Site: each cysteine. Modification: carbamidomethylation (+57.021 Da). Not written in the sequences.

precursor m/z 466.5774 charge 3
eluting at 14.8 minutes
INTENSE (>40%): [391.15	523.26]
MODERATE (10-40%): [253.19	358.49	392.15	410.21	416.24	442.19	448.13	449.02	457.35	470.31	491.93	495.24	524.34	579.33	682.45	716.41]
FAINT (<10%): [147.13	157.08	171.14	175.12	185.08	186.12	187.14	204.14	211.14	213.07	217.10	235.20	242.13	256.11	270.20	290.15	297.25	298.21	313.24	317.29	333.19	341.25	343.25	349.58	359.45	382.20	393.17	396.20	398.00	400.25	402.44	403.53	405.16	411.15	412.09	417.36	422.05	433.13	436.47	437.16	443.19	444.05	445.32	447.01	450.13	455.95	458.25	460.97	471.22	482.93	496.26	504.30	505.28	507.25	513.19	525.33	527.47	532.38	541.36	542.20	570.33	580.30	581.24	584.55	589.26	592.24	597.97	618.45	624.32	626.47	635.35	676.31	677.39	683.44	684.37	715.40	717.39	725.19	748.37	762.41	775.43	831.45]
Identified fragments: y1 at 147.13, y2 at 204.14, y3 at 317.29, y5 at 579.33, y5^2 at 290.15, y6 at 716.41, y7 at 831.45, b2 at 270.20, b3 at 341.25, b4 at 470.31, b6 at 682.45, b7^2 at 410.21, b8^2 at 491.93, y8-18^2 at 455.95, b2-17 at 253.19, a3 at 313.24, y4 or y7^2 at 416.24, b4 iso1 at 471.22, y5 iso1 at 580.30, b6 iso1 at 683.44, y6 iso1 at 717.39
What it could be:
- LRAEPDHM[+31.9898]VLGK (probable)
Theoretical neutral mass: 1396.7133 Da
Explained intensity: 24%
Backbone bonds with an ion: 10 of 11
Protein match: Isoleucine--tRNA ligase, cytoplasmic (IARS1, P41252)
Location: 892-903

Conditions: Taxon: Homo sapiens. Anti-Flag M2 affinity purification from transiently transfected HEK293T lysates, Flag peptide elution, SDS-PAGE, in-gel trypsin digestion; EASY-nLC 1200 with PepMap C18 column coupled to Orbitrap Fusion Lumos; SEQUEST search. Conditions of this sample: strain: HEK293T; material: cells; extract: anti-Flag affinity purification eluate, in-gel tryptic digest. The proteins underwent trypsin digestion. MS/MS on Orbitrap Fusion Lumos, fragmentation by CID. Fragments were measured at unit resolution, so match them within 0.5 m/z.